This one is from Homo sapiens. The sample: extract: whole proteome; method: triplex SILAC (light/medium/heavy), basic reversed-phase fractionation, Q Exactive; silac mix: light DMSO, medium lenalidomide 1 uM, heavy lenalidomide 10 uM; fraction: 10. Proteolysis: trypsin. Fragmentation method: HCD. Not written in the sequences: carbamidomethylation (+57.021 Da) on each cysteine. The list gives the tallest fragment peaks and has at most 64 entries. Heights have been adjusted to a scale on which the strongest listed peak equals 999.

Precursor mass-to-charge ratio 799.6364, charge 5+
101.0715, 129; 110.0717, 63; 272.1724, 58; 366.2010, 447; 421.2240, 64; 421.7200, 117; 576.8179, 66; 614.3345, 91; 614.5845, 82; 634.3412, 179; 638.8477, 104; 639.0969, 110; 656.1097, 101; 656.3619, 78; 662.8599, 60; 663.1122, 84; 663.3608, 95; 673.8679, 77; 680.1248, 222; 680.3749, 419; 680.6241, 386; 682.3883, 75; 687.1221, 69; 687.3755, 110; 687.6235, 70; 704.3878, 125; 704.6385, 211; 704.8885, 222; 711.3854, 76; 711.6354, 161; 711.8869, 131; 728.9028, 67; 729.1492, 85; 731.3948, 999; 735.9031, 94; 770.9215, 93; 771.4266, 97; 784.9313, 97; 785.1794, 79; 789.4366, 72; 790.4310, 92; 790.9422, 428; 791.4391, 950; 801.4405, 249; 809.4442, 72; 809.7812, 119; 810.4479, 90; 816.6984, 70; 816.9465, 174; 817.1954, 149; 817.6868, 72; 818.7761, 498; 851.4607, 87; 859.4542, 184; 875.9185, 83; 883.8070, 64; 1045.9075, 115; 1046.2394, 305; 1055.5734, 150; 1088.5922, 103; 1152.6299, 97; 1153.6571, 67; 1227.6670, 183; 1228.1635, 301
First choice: GLLVDRPSETKTEEQGIPRPLHPPPPPPVQPPQHPR
Estimated confidence: uncertain
Neutral mass: 3993.146 Da
Annotated peaks:
m/z 272.1724: y2 +PR
m/z 634.3412: y5 +PQH
m/z 731.3948: y6 +P
m/z 366.2010: y6++
m/z 859.4542: y7 +Q
m/z 1055.5734: y9 +PV
m/z 1152.6299: y10 +P
m/z 576.8179: y10++
m/z 673.8679: y12++ +PP
m/z 770.9215: y14++ +PP
m/z 1227.6670: b22++
m/z 818.7761: b22+++
m/z 1045.9075: b29+++
m/z 1088.5922: b30+++ +Q
m/z 421.7200: y7-NH3++
m/z 101.0715: immonium Q
m/z 110.0717: immonium H
m/z 771.4266: y14++ isotope
m/z 1046.2394: b29+++ isotope
m/z 1228.1635: b22++ isotope